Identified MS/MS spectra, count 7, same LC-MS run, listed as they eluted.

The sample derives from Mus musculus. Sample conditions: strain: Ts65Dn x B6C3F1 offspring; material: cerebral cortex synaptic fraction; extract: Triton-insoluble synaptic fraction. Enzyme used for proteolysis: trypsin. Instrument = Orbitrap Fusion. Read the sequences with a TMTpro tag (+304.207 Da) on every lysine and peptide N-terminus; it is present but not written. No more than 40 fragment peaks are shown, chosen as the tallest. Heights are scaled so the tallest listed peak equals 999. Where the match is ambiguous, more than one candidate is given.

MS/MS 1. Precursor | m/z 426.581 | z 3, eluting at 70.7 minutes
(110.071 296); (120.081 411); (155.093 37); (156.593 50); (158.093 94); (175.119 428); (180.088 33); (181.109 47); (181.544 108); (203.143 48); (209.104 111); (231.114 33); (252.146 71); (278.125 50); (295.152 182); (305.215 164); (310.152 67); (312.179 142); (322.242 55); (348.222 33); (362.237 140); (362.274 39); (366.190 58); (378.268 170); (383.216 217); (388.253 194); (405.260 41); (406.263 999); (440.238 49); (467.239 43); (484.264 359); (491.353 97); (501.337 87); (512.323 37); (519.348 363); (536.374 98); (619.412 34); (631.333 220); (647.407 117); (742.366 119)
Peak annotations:
  110.071 Imm-H
  120.081 Imm-F
  156.593 y2 2+
  158.093 y1-NH3
  175.119 y1
  181.109 AH-CO internal
  209.104 AH internal
  295.152 y2-NH3
  305.215 intact tag
  310.152 TAH internal
  312.179 y2
  366.190 y3-NH3
  378.268 a1
  383.216 y3
  406.263 b1
  467.239 y4-NH3
  484.264 y4
  491.353 a2
  501.337 b2-H2O
  519.348 b2
  619.412 a3
  631.333 y5
  647.407 b3
  742.366 y6-NH3
Top hit: TLQFTAHR - 99%
Formula: C51[13C]7H93N15[15N]2O15

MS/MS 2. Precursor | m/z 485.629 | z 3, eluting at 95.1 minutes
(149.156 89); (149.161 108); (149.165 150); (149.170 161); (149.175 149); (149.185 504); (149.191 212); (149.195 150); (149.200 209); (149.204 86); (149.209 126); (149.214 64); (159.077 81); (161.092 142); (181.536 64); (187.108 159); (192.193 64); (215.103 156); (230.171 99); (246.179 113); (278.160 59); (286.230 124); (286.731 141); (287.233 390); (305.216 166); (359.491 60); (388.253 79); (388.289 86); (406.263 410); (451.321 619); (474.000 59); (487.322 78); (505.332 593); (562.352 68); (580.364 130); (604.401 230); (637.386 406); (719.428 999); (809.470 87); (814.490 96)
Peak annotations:
  187.108 VD-CO internal
  215.103 VD internal
  305.216 intact tag
  406.263 b1
  451.321 y1
  487.322 b2-H2O
  505.332 b2
  562.352 y2-H2O
  580.364 y2
  604.401 b3
  637.386 y3
  719.428 b4
Top hit: TVVDVGEK - 99%
Formula: C52[13C]14H113N11[15N]4O20

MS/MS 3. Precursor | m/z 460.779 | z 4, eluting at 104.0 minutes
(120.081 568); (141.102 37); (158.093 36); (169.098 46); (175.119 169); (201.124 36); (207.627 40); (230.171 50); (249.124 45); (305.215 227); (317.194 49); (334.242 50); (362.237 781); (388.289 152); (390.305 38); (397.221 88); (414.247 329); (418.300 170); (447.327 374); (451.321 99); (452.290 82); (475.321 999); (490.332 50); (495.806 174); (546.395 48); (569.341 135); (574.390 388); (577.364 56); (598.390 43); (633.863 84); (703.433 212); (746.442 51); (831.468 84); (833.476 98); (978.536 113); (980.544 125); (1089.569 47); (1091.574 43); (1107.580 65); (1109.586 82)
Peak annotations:
  120.081 Imm-F
  141.102 PA-CO internal
  158.093 y1-NH3
  169.098 PA internal
  175.119 y1
  207.627 y4 2+
  305.215 intact tag
  317.194 y3
  334.242 a1
  362.237 b1
  397.221 y4-NH3
  414.247 y4
  447.327 a2
  452.290 y6 2+
  475.321 b2
  490.332 GK internal
  495.806 y7 2+
  546.395 a3
  569.341 y8 2+
  574.390 b3
  577.364 SGK internal
  633.863 y9 2+
  703.433 b4
Top hit: GIVEFSGKPAAR - 99%
Formula: C71[13C]14H140N18[15N]4O22

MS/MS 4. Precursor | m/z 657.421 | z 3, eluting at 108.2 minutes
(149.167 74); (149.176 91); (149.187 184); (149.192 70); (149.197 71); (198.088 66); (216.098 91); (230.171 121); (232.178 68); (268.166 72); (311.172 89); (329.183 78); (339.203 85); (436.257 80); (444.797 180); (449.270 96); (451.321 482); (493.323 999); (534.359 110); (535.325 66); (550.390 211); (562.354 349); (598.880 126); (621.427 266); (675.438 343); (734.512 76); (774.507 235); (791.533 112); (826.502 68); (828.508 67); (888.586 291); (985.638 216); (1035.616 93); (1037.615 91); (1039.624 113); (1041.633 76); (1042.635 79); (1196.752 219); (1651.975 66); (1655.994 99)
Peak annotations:
  449.270 b2
  451.321 y1
  534.359 a3
  562.354 b3
  598.880 y5 2+
  675.438 b4
  774.507 b5
  1196.752 y5
Top hit: SGILVPSEKK - 99%
Formula: C71[13C]21H159N15[15N]6O24

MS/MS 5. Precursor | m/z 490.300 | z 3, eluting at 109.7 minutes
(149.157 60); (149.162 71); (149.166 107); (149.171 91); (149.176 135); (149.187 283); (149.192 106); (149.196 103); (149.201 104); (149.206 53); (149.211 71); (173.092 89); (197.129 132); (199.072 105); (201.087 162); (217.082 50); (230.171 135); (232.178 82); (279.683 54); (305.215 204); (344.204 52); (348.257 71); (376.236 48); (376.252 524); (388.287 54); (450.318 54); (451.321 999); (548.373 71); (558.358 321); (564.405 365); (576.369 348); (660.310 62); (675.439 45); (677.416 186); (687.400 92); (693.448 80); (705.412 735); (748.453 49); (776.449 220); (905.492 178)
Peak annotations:
  173.092 EA-CO internal
  199.072 SE-H2O internal
  201.087 EA internal
  217.082 SE internal
  305.215 intact tag
  348.257 a1
  376.252 b1
  451.321 y1
  548.373 a3
  558.358 b3-H2O
  564.405 y2
  576.369 b3
  675.439 y3-H2O
  677.416 a4
  687.400 b4-H2O
  693.448 y3
  705.412 b4
  748.453 a5
  776.449 b5
  905.492 b6
Top hit: ALSEAELK - 99%
Formula: C53[13C]14H115N11[15N]4O20

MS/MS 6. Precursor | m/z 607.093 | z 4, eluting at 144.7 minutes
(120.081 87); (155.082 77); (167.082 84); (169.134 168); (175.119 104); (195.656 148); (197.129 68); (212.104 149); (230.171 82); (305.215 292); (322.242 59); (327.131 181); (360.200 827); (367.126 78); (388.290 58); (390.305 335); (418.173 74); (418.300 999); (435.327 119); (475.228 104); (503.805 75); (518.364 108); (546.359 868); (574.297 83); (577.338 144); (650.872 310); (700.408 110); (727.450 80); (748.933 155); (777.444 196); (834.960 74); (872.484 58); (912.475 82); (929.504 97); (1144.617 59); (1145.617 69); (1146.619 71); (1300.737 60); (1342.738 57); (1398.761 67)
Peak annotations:
  120.081 Imm-F
  155.082 GP internal
  169.134 PV-CO internal
  175.119 y1
  197.129 PV internal
  212.104 PN internal
  305.215 intact tag
  327.131 PND internal
  360.200 y3
  390.305 a1
  418.300 b1
  475.228 y4
  503.805 y6 2+
  518.364 a2
  546.359 b2
  574.297 y5
  577.338 y7 2+
  650.872 y8 2+
  700.408 y9 2+
  727.450 FFK internal
  748.933 y10 2+
  777.444 y11 2+
  834.960 y12 2+
  872.484 b5
  912.475 b6-NH3
  929.504 b6
  1300.737 y8
Top hit: IQPNDGPVFFKVDGQR - 99%
Formula: C98[13C]14H175N25[15N]4O30

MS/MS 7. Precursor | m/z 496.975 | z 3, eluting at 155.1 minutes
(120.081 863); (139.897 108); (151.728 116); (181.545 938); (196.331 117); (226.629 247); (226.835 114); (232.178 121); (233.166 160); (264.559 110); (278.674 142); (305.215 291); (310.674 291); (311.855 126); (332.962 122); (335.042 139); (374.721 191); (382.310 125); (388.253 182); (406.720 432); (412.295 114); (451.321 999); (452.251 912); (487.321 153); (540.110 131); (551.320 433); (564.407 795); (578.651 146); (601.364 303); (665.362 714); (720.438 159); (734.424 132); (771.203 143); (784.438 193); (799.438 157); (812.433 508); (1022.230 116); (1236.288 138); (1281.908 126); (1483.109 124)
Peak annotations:
  120.081 Imm-F
  305.215 intact tag
  451.321 y1
  452.251 b1
  487.321 b2-CH4SO
  551.320 b2
  564.407 y2
  601.364 b3-CH4SO
  665.362 b3
  784.438 a4
  812.433 b4
Top hit: M(ox)VNFLLK - 99%
Formula: C57[13C]14H119N11[15N]4O16S